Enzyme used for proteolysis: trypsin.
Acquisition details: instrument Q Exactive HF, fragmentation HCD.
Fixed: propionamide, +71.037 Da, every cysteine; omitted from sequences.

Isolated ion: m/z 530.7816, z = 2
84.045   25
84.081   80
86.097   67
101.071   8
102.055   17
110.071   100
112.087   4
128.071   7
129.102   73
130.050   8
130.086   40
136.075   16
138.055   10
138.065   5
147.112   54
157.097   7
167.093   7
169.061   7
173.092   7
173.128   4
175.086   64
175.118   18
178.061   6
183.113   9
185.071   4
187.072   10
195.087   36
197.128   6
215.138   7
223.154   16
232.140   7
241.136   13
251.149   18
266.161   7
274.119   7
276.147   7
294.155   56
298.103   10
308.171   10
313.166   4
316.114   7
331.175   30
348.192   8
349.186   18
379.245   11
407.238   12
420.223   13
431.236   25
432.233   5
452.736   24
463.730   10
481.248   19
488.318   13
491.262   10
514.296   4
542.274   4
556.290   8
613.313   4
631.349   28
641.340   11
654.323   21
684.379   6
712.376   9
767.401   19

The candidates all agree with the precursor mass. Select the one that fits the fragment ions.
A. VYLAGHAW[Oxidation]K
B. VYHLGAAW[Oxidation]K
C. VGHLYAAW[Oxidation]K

Result: C, VGHLYAAW[Oxidation]K. Matched fragment ions of the b and y series: 6 for A, 7 for B and 13 for C.

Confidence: 0.90
Peak identities: 147.112 y1+, 349.186 y2+, 420.223 y3+, 491.262 y4+, 654.323 y5+, 767.401 y6+, 452.736 y7++, 481.248 y8++, 157.097 b2+, 294.155 b3+, 407.238 b4+, 641.340 b6+, 712.376 b7+, 130.086 y1-NH3+, 331.175 y2-H2O+, 276.147 b3-H2O+, 129.102 a2+, 266.161 a3+, 379.245 a4+, 684.379 a7+, 167.093 internal-GH-CO, 195.087 internal-GH, 223.154 internal-HL-CO, 251.149 internal-HL, 274.119 internal-AW[Oxidation], 308.171 internal-GHL, 348.192 internal-LYA, 84.081 immonium K-NH3, 86.097 immonium L/I, 110.071 immonium H, 136.075 immonium Y